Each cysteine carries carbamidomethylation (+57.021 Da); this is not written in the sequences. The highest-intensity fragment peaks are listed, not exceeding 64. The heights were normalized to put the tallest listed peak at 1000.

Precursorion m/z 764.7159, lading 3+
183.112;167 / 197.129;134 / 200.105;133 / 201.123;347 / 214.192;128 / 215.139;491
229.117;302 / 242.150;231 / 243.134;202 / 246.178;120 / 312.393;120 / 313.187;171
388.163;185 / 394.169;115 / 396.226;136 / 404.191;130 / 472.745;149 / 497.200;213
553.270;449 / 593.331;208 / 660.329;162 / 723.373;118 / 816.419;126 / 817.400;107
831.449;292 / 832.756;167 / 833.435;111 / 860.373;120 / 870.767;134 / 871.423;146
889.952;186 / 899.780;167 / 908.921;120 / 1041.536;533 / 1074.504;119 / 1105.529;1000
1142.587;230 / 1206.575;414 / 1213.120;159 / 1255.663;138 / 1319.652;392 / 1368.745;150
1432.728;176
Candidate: LDGGNGFAGAIITPHYDSM(ox)LVK
Conf.: probable
Formula: C102H158N26O32S | Monoisotopic mass: 2291.1256 Da | Precursor mass error: +0.1 ppm | Explained intensity: 57% | Bond coverage: 10 of 21 | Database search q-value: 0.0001 | From protein: Pyruvate carboxylase (ASPBRDRAFT_127560, A0A1L9UI34) | Precursor neutral mass: 2291.126 Da | Order not shown by the fragments: L1-D2, G3-G6, A8-A10, P14-H15, Y16-D17, S18-L20, V21-K22
Peak labels: a2 (201.123), internal IT (215.139), b2 (229.117), internal GAI (242.150), y2 (246.178), b6-17 (497.200), y9^2 (553.270), y5 (593.331), y11^2 (660.329), y15^2 (816.419), b10 (860.373), y7 (871.423), y16^2 (889.952), y9 (1105.529), y10 (1206.575), y11-64 (1255.663), y11 (1319.652), y12-64 (1368.745), y12 (1432.728)

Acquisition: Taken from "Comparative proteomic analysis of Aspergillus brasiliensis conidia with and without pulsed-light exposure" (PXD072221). The sample was obtained from Aspergillus brasiliensis CBS 101740. Digestion was done with trypsin. Mass spectrometer used: Q Exactive HF.